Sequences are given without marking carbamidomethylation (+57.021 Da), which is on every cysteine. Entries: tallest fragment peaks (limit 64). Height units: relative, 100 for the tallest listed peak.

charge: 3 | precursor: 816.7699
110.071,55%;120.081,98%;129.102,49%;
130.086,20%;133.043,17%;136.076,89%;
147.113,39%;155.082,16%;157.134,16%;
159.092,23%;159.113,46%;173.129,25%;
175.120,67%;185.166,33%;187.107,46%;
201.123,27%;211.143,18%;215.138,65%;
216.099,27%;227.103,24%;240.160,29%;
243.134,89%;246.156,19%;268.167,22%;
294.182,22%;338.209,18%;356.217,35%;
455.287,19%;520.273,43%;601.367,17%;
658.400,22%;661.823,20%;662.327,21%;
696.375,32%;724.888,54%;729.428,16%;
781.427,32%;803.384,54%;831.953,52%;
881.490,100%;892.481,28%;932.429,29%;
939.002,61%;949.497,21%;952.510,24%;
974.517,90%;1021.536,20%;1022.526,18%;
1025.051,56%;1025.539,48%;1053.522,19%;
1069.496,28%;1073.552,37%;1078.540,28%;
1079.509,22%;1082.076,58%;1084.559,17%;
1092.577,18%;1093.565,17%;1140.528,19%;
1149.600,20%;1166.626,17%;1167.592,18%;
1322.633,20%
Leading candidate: VSVNTAN[Deamidated]VTLGPQLMEVTVYRR (0.99)
Elemental formula: C106H178N30O34S
Intensity explained: 39%
Cleavages seen: 12 of 21
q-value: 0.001
Organism: Homo sapiens
Neutral mass: 2447.288 Da
Order taken from the database: V1-S2, P12-Q13, L14-R21
Labelled peaks:
* 881.490 = y15(2+)
* 974.517 = y17(2+)
* 136.076 = Y immonium
* 175.120 = y1
* 939.002 = y16(2+)
* 1082.076 = y19(2+)
* 1025.051 = y18(2+)
* 724.888 = y12(2+)
* 831.953 = y14(2+)
* 187.107 = b2
* 159.113 = a2
* 1073.552 = y19-NH3(2+)
* 781.427 = y13(2+)
* 696.375 = y11(2+)
* 268.167 = b3-H2O
* 1149.600 = y9-NH3
* 1166.626 = y9

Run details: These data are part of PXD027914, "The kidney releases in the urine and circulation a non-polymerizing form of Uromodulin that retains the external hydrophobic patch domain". Species: Homo sapiens. Experimental condition: material: urine; method: Orbitrap Exploris 480, FAIMS 3 compensation voltages, 180 min gradient. The proteins were cleaved with trypsin. MS/MS fragmentation: HCD.